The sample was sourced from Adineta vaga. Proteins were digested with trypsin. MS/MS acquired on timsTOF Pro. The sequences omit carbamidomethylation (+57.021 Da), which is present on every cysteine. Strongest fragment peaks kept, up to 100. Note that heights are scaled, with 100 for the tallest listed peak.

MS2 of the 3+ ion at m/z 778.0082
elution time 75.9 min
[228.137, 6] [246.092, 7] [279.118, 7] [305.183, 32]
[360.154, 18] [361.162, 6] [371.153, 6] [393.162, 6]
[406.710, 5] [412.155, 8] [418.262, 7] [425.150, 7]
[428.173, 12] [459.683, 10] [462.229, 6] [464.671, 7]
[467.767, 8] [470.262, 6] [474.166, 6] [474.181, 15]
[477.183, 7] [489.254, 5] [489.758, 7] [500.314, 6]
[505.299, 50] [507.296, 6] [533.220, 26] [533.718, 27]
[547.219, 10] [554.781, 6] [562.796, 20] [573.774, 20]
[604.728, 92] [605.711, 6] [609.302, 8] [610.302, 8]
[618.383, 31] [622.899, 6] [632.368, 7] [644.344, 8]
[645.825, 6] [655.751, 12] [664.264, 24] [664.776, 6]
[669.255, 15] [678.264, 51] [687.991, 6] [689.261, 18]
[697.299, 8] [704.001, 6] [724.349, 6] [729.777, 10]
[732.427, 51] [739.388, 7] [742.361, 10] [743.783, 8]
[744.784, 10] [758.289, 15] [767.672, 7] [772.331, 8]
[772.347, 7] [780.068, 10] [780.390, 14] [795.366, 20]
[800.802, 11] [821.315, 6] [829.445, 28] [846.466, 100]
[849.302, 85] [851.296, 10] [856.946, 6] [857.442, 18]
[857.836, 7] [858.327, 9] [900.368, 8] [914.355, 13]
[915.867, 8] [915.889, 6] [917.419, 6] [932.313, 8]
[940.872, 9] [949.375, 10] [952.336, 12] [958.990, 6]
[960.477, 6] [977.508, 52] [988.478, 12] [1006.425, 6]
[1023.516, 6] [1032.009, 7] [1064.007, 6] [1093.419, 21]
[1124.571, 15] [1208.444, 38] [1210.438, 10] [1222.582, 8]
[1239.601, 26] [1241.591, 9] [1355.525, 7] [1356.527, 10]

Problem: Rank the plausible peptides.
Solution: IYHCDCPFDFMNNISITGK
Confidence: secure

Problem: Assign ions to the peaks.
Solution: 246.092 is internal-MN, 279.118 is internal-FM, 305.183 is y3, 360.154 is internal-PFD, 393.162 is internal-FMN, 418.262 is y4, 425.150 is b6++, 464.671 is b7-H2O++, 489.254 is y9++, 505.299 is y5, 547.219 is b8++, 562.796 is y10++, 604.728 is b9++, 618.383 is y6, 669.255 is b10-H2O++, 678.264 is b10++, 689.261 is b5, 732.427 is y7, 742.361 is y13++, 743.783 is b11++, 772.331 is precursor-NH3+++, 800.802 is b12++, 829.445 is y8-NH3, 846.466 is y8, 849.302 is b6, 857.836 is b13++, 914.355 is b14++, 949.375 is b15-NH3++, 960.477 is y9-NH3, 977.508 is y9, 1093.419 is b8, 1124.571 is y10, 1208.444 is b9, 1222.582 is y11-NH3, 1239.601 is y11, 1355.525 is b10, 1356.527 is b10 isotope

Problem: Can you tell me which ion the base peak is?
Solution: m/z 846.466, ion y8, the last 8 residues (NNISITGK), charge 1+.

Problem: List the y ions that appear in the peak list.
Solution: y3, y4, y5, y6, y7, y8, y9, y10, y11 and y13.